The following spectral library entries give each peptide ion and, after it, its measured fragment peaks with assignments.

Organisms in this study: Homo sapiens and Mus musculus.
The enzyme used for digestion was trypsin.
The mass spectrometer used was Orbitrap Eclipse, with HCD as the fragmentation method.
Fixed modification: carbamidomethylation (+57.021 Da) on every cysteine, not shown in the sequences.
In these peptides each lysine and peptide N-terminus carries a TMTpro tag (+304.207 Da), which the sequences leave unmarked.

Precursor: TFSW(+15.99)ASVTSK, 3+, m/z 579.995
[1430.7881,76];
[1428.7914,84];
[1424.7800,86];
[1418.7576,112];
[1416.7566,88];
[999.6271,108];
[983.4984,98] (b6-H2O M+1);
[982.4935,82] (b6-H2O);
[903.5080,115];
[853.4734,62];
[842.4348,78] (b4);
[792.4579,128];
[791.4539,79];
[789.4502,115];
[730.4591,123];
[724.4310,232];
[709.3834,120];
[675.3977,83];
[640.3619,230] (b3);
[639.3994,271] (y3);
[637.3997,106];
[622.3519,215] (b3-H2O);
[618.3776,255];
[617.3751,252];
[562.3519,81];
[553.3306,224] (b2);
[538.3519,323] (y2);
[525.3358,64] (a2);
[451.3200,999] (y1);
[434.2570,71];
[418.7672,170];
[418.2987,197];
[406.2622,913] (b1);
[404.2831,130];
[388.2881,96];
[388.2517,131];
[383.1920,65];
[378.2677,89] (a1);
[362.2361,112];
[323.2254,61];
[305.2144,365] (intact tag);
[296.1246,69];
[233.1802,173];
[232.1768,81];
[230.1702,235];
[227.1025,147];
[199.1077,156];
[181.4768,538];
[175.1188,113];
[175.0865,292];
[161.0912,142];
[159.0916,95] (imm. W);
[149.6333,64];
[149.6286,69];
[149.6237,140];
[149.6188,117];
[149.6142,193];
[149.6089,367];
[149.6036,271];
[149.5987,100];
[149.5941,136];
[149.5890,95];
[149.5844,65];
[120.0807,137] (imm. F)
Conf.: strong, 90%

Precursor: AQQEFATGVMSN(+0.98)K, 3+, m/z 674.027
[1137.5851,72] (b8);
[979.5165,110] (b6);
[940.5097,52] (y6);
[908.4797,186] (b5);
[880.4851,65] (a5);
[875.4805,45];
[871.4555,42];
[796.3835,102];
[791.4409,55];
[784.4202,284] (y4);
[761.4113,999] (b4);
[760.3976,41];
[744.3853,62] (b4-NH3);
[733.4170,83] (a4);
[710.4006,49];
[689.3552,42];
[663.3820,76];
[653.3797,393] (y3);
[649.3481,41];
[632.3692,350] (b3);
[590.3474,185];
[566.3473,200] (y2);
[564.3141,107];
[552.3682,94];
[547.3419,47];
[546.2944,41];
[541.2855,53];
[521.3371,41];
[504.3107,442] (b2);
[481.2707,79];
[480.2705,44];
[478.2598,154];
[477.2619,49];
[473.3045,45];
[454.7441,60];
[451.3204,433] (y1);
[438.2437,50];
[437.7431,40];
[418.2988,91];
[404.2834,70];
[393.2785,42];
[388.2883,84];
[381.2096,310];
[376.2518,362] (b1);
[372.6963,50];
[321.2095,280];
[316.6882,177];
[305.2147,195] (intact tag);
[302.1501,90];
[288.2032,156];
[261.1721,92];
[258.1449,41] (internal TGV);
[258.1086,79] (internal QE);
[252.6587,105];
[241.0820,57];
[240.0980,56] (internal QE-H2O);
[233.1804,86];
[230.1703,98];
[217.1336,77];
[212.1031,90];
[181.4765,116];
[175.1189,92];
[136.0757,63];
[120.0807,479] (imm. F)
Conf.: very strong, 99%